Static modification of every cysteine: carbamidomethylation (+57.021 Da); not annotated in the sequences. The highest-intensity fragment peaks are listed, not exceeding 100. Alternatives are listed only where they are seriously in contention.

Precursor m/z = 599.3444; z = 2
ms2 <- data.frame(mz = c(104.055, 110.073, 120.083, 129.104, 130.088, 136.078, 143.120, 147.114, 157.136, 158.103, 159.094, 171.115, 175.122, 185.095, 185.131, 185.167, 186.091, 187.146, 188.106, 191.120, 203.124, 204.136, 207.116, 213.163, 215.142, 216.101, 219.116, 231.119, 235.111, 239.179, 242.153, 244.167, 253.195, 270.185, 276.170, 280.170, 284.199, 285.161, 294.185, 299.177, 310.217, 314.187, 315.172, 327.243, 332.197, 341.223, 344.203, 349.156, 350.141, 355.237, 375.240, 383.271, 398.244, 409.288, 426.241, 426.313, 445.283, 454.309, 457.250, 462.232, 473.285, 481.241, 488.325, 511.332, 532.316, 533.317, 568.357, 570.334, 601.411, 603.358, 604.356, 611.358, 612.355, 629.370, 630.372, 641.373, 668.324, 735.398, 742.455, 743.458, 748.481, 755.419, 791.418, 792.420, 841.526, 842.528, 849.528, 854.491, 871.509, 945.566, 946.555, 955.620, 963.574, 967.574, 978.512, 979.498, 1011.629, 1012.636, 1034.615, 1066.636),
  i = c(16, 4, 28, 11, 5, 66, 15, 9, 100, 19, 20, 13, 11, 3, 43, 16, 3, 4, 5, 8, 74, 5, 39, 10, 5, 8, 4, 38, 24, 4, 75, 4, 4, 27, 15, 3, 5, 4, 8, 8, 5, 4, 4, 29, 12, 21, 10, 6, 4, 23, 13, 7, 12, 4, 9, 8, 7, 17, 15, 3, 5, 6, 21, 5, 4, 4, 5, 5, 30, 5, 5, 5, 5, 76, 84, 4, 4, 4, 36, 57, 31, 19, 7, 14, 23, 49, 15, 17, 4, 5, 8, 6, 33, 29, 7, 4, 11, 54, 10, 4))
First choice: YANTFLLSLR
Reliability: 99%
PTMs: none; Molecular formula: C56H88N14O15; Calculated monoisotopic mass: 1196.6554 Da; Precursor error: +15.8 ppm; Bonds covered: 8 of 9; Cleavage: one end was not made by the enzyme; Order not shown by the fragments: S8-L9
Matched peaks: 120.083 = imm(F), 136.078 = imm(Y), 175.122 = y(1)+, 207.116 = a(2)+, 235.111 = b(2)+, 349.156 = b(3)+, 375.240 = y(3)+, 473.285 = y(8)-H2O++, 488.325 = y(4)+, 601.411 = y(5)+, 748.481 = y(6)+, 849.528 = y(7)+, 945.566 = y(8)-H2O+, 946.555 = y(8)-NH3+, 963.574 = y(8)+, 1034.615 = y(9)+

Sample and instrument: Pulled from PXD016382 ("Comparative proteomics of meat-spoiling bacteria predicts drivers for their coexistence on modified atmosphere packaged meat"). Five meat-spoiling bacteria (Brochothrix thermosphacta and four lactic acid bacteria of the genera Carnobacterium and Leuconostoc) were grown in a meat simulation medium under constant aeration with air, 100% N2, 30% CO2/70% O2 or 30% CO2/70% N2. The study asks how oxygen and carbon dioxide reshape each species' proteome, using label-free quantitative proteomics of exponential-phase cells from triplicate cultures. Proteolysis was carried out with trypsin. Run on Q Exactive HF-X, fragmented with HCD.